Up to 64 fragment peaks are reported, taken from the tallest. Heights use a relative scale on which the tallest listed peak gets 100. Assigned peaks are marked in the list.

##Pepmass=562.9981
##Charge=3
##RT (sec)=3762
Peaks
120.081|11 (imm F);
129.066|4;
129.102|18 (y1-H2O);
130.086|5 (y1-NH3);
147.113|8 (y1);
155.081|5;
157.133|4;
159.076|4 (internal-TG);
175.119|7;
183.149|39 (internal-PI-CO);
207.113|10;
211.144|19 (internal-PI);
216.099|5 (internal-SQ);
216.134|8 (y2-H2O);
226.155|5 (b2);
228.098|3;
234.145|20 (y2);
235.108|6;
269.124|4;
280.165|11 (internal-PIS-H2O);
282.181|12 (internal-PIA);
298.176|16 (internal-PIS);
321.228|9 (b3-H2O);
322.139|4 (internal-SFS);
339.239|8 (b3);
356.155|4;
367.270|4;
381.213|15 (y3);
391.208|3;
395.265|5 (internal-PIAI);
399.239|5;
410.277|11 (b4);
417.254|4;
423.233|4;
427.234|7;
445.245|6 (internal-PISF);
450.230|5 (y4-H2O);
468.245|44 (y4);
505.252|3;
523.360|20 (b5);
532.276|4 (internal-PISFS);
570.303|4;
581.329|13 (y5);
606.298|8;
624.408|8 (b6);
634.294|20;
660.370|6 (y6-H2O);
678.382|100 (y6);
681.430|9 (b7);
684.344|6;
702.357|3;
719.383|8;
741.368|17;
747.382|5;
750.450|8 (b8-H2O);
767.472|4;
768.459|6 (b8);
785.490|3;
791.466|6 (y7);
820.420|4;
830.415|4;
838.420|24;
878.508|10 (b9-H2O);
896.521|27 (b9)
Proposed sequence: KPIAITGSQIPISFSK (prob. 0.99)
Molecular formula: C78H131N19O22
Theoretical neutral mass: 1685.9716 Da
Mass error: +0.5 ppm
Share of listed intensity explained: 73%
Bond coverage: 14 of 15
Organism: Priestia megaterium
Observed mass: 1685.972 Da
Order not fixed by the main ion series: K1-P2
Likely also present: SFRNEITPGNFTFR (3+), giving 175.119 (y1) | 235.108 (b2) | 391.208 (b3) | 423.233 (y3) | 505.252 (b4) | 570.303 (y4) | 634.294 (b5) | 684.344 (y5) | 741.368 (y6) | 747.382 (b6) | 838.420 (y7)

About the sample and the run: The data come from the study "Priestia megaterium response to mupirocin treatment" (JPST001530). The sample was obtained from Priestia megaterium NBRC 15308 = ATCC 14581. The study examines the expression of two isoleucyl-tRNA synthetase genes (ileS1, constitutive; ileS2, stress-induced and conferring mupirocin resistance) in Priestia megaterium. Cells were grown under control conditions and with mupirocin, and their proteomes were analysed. Conditions of this sample: strain: NBRC 15308 (ATCC 14581). Proteins were subjected to digestion with trypsin. For these measurements the instrument was Q Exactive.